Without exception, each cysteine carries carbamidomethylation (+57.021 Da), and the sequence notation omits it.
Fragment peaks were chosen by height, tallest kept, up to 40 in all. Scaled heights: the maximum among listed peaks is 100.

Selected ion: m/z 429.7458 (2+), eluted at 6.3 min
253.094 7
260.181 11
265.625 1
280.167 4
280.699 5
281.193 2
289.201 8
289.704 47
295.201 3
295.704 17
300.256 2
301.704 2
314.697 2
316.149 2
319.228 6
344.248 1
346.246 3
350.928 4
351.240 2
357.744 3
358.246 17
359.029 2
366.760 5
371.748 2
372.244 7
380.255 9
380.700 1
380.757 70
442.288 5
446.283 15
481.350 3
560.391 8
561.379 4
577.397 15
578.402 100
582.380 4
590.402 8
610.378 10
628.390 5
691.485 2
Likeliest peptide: S(ph)LPR(+6)PAK(+4) (firm)
Modifications: phosphorylation on S1, a heavy SILAC label on R4 and a SILAC label on K7
Formula: C28[13C]6H58[2H]4N11O12P
Error: +0.1 ppm
Explained intensity: 64%
Protein: Neuron navigator 1 (NAV1, Q8NEY1)
Position in protein: 672-678
Organism: Homo sapiens
Measured neutral mass: 857.477 Da
Order taken from the database: P5-K7
What each peak is: 253.094 a2, 260.181 internal-PR(+6), 280.167 b3-H3PO4, 281.193 y5-NH3^2, 289.704 y5^2, 319.228 y3, 346.246 y6^2, 380.757 precursor-H3PO4^2, 442.288 b4-H3PO4, 481.350 y4, 561.379 y5-NH3, 578.402 y5, 610.378 b6-H3PO4, 691.485 y6

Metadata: Material from Homo sapiens was analysed. Sample details: strain: Jurkat (CD22BBz CAR clone) co-incubated with NALM6; material: cells; time: 15 min co-incubation; extract: phosphopeptides (TiO2 and Fe-NTA enrichment); fraction: high pH fraction 5. enzyme=trypsin. Instrument: Q Exactive HF-X; fragmentation: HCD.